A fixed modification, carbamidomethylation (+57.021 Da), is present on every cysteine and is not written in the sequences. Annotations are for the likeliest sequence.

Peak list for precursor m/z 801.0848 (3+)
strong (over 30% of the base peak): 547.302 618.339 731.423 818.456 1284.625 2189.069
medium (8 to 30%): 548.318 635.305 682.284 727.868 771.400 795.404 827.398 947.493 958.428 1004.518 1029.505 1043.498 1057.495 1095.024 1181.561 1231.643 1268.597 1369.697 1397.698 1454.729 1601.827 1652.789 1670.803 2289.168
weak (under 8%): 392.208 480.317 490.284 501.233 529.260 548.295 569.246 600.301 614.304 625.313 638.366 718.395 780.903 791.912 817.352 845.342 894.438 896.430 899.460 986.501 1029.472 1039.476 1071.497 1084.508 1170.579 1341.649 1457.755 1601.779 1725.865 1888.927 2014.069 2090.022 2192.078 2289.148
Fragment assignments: 490.284 (y4), 547.302 (y5 +G), 618.339 (y6 +A), 731.423 (y7 +I), 818.456 (y8 +S), 947.493 (y9 +E), 1004.518 (y10 +G), 1231.643 (y13 +GGL), 2189.069 (y21), 894.438 (b8), 1057.495 (b9 +Y), 1170.579 (b10 +L), 614.304 (b11++ +G), 1284.625 (b12 +G), 1397.698 (b13 +L), 1454.729 (b14 +G), 727.868 (b14++), 1670.803 (b16 +ES), 986.501 (y10-H2O), 1039.476 (b9-H2O), 1652.789 (b16-H2O), 827.398 (b16-NH3++), 1029.505 (a9), 795.404 (precursor-NH3+++)
Top hit: IVTAEEHNYLGGLGESIAGMLAR
Certainty: firm
Also possible: nothing close
Mods: none
Formula: C104H169N29O34S
Monoisotopic mass: 2400.2107 Da
Precursor mass error: +9.1 ppm
Share of listed intensity explained: 65%
Bond coverage: 13 of 22
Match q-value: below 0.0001
Taxon: Chryseobacterium nematophagum
Precursor neutral mass: 2400.233 Da
Order not shown by the fragments: I1-V2, T3-N8, M20-R23

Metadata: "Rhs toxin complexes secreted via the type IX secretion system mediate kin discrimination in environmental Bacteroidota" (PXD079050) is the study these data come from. In terms of species, the sample is from Chryseobacterium nematophagum. Conditions of this sample: material: culture supernatant (secreted proteins); time: overnight culture; extract: TCA precipitation. The enzyme used for digestion was trypsin. What were the spectra measured on? timsTOF HT.